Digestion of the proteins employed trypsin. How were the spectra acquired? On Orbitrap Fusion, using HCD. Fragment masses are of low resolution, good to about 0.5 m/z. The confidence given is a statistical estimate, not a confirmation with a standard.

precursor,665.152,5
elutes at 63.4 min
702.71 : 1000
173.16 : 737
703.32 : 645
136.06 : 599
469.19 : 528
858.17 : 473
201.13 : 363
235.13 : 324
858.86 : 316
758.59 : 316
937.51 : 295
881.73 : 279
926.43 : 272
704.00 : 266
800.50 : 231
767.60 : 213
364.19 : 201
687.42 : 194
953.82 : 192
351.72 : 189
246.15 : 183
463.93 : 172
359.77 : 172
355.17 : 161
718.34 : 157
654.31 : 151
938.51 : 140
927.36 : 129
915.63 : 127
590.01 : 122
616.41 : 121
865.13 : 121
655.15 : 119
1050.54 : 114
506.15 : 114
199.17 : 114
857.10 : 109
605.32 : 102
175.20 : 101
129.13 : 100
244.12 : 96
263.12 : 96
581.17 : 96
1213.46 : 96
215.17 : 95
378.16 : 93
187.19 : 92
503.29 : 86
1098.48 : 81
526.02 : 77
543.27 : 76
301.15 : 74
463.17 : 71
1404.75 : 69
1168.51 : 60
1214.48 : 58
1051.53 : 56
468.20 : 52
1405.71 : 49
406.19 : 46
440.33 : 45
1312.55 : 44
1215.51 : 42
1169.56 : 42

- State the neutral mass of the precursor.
  Subtract 1.00728 from the m/z and multiply the result by 5: 3320.724 Da.

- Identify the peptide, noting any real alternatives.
  SLYVDTAPMRGQIQDIEPEQIHLAIKEAR - 99%

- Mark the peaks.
  173.16 → a2
703.32 → y12^2
136.06 → Imm-Y
469.19 → y8^2
858.17 → y22^3
201.13 → b2
937.51 → y8
881.73 → y15^2
800.50 → y7
767.60 → y13^2
364.19 → b3
687.42 → y6
953.82 → y25^3
246.15 → y2
654.31 → y11^2
938.51 → y8 13C
915.63 → y24^3
590.01 → y10^2
616.41 → y5
1050.54 → y9
175.20 → y1
503.29 → y4
526.02 → y9^2
463.17 → b4
1404.75 → y12
1051.53 → y9 13C
1405.71 → y12 13C